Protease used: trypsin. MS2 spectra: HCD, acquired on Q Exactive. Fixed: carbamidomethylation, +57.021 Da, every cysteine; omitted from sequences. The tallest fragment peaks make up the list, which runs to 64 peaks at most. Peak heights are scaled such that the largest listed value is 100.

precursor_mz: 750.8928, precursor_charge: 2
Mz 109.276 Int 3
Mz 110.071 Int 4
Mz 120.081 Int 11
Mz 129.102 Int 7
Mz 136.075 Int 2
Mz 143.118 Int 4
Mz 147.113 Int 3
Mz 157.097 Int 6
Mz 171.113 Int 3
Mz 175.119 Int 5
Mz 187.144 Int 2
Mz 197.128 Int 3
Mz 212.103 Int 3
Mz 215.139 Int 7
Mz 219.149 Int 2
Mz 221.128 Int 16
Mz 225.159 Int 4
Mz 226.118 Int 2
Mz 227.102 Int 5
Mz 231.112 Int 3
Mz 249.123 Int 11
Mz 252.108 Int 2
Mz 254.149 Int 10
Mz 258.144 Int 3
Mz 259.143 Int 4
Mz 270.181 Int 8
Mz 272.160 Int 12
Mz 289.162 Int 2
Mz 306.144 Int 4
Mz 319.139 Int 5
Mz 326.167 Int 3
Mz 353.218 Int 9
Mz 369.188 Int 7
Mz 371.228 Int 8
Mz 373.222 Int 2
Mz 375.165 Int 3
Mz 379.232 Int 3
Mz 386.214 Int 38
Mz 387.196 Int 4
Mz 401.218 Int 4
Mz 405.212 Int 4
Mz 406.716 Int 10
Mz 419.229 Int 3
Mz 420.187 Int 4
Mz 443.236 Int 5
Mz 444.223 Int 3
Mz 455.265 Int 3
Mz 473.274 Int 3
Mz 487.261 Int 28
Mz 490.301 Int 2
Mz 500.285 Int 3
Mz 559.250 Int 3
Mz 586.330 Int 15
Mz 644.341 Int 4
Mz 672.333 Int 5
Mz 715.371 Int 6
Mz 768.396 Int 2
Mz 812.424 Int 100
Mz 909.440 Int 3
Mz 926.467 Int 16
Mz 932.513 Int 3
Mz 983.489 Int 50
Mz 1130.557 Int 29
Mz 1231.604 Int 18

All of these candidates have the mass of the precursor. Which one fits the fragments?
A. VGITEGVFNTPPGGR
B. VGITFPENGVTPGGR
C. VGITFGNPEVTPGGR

Answer C: VGITFGNPEVTPGGR.

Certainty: 0.99
Annotation: {"120.081": "immonium F", "129.102": "a2", "143.118": "GI-CO internal", "157.097": "b2", "171.113": "GI internal", "175.119": "y1", "187.144": "IT-CO internal", "197.128": "IT-H2O internal", "212.103": "NP internal", "215.139": "IT internal", "221.128": "TF-CO internal", "227.102": "PE internal", "231.112": "TF-H2O internal", "249.123": "TF internal", "254.149": "GIT-H2O internal", "270.181": "b3", "272.160": "GIT internal", "289.162": "y3", "306.144": "TFG internal", "319.139": "FGN internal", "353.218": "b4-H2O", "369.188": "y4-NH3", "371.228": "b4", "386.214": "y4", "406.716": "y8 2+", "419.229": "GITF internal", "420.187": "TFGN internal", "487.261": "y5", "500.285": "b5-H2O", "586.330": "y6", "672.333": "b7-NH3", "715.371": "y7", "768.396": "b8-H2O", "812.424": "y8", "909.440": "y9-NH3", "926.467": "y9", "983.489": "y10", "1130.557": "y11", "1231.604": "y12"}